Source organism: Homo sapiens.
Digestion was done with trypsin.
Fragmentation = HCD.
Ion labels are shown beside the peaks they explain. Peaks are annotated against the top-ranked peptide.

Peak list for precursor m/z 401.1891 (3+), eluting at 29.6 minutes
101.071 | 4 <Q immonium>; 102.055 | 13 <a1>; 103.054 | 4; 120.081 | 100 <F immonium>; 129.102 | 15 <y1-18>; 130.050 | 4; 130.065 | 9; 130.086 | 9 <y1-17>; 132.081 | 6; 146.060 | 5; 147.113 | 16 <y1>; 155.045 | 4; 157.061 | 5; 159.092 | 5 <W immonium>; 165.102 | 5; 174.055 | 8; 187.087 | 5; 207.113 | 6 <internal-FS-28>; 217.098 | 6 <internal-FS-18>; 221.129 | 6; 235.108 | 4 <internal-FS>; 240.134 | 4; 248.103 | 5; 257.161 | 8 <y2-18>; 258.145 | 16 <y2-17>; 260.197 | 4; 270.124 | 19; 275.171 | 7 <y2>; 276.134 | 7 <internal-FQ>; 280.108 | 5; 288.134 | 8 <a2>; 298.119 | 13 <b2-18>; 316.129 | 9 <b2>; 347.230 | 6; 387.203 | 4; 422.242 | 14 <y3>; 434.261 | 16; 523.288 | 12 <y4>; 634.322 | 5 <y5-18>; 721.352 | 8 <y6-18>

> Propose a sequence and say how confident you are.
EWFSETFQK
Certainty: confident, 99%

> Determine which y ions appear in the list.
y1, y2, y3 and y4.

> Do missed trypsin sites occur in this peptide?
No.